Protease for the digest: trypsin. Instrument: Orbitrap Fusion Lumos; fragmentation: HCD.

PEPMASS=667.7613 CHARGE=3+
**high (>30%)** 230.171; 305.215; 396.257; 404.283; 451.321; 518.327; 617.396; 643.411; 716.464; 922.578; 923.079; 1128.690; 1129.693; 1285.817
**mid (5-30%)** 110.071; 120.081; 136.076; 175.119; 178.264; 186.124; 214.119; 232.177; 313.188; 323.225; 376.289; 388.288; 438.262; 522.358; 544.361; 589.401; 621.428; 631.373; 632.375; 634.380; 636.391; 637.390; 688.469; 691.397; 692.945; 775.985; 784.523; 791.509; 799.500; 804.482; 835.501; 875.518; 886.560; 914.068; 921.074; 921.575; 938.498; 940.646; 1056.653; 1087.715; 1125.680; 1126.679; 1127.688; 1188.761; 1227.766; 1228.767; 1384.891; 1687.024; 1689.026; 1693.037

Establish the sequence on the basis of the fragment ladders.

The neutral mass calculated from the precursor m/z 667.7613 and charge 3+ is 2000.262 Da.

y ladder, starting at 19.018 for water plus a proton, read from the C-terminus:
y1 451.321: +432.303 = K(+304.21)
y3 940.646: +489.325 = maybe G + K(+304.21); order not shown
y4 1087.715: +147.069 = F
y5 1188.761: +101.046 = T
y6 1285.817: +97.056 = P
y7 1384.891: +99.074 = V
From the end of the y ladder to the whole peptide (MH+): 616.38 = a gap, not read here

The b series goes from the N-terminus, and its starting value is a proton (1.007):
b1 404.283: +403.276 = V with the terminal +304.21
b2 518.327: +114.044 = N
b3 617.396: +99.069 = V
b4 716.464: +99.068 = V

Combined: [TMTpro]-VNVVPTF[gap 489.325]K[TMTpro]. These steps give only the mass of each gap.

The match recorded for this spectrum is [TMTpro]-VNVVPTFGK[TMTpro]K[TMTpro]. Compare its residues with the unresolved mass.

489.325 Da is GK[TMTpro], whose residues add up to 489.324.
Its calculated mass is 2000.260 Da, and the precursor gives 2000.262.

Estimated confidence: 99%
Peak assignments: 451.321 y1 | 940.646 y3 | 1087.715 y4 | 544.361 y4²⁺ | 1188.761 y5 | 1285.817 y6 | 643.411 y6²⁺ | 1384.891 y7 | 692.945 y7²⁺ | 799.500 y9²⁺ | 404.283 b1 | 518.327 b2 | 617.396 b3 | 716.464 b4 | 775.985 b9²⁺ | 376.289 a1 | 589.401 a3 | 688.469 a4 | 186.124 int NV-CO | 214.119 int NV | 313.188 int NVV | 835.501 int PTFGK[TMTpro] | 120.081 imm(F) | 305.215 whole tag